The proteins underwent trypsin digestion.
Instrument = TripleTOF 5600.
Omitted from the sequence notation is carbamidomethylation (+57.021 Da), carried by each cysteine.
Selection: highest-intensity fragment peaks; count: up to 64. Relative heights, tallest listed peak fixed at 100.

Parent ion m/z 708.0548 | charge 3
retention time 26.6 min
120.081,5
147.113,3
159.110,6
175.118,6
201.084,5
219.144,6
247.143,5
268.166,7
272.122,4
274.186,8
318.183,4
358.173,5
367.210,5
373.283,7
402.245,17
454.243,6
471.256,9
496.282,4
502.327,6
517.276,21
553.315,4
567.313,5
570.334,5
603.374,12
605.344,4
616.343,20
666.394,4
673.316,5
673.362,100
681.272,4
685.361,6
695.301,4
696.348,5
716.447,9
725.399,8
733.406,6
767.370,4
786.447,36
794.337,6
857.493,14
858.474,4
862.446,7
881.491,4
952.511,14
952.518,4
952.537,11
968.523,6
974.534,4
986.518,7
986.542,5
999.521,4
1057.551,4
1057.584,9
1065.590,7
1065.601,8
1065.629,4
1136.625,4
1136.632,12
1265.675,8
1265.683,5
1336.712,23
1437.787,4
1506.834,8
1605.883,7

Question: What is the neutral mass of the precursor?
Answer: 2121.143 Da, obtained as 3 × (m/z − 1.00728).

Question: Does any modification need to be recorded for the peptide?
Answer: No reportable modification.

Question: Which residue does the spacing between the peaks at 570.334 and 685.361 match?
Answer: The residue matching the gap of 115.027 is aspartate (D), residue mass 115.027.

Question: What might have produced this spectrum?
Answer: SVGNIVDPVALAEALGVDQVR (very strong, 99%)

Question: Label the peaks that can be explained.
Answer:
673.36 → y6
786.45 → y7
1336.71 → b14
517.28 → y4
616.34 → y5
402.25 → y3
952.51 → b10
857.49 → y8
1136.63 → b12
471.26 → b5
274.19 → y2
1506.83 → b16
1265.68 → b13
268.17 → internal PVA
1065.59 → b11
986.52 → y9
1605.88 → b17
175.12 → y1
159.11 → a2
685.36 → b7
968.52 → y19^2+
570.33 → b6
358.17 → b4
1057.55 → y10
272.12 → internal AEA
1437.79 → y14

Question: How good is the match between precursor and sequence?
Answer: The theoretical value, m/z 708.0549, yields a relative error of -0.2 ppm.

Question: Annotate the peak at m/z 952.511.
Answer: The identity of the m/z 952.511 peak is b10: the first 10 residues (SVGNIVDPVA), charge 1+.

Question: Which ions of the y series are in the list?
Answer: y1, y2, y3, y4, y5, y6, y7, y8, y9, y10, y14 and y19.

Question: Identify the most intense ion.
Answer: The signal at m/z 673.362 is annotated y6: the last 6 residues (GVDQVR), charge 1+.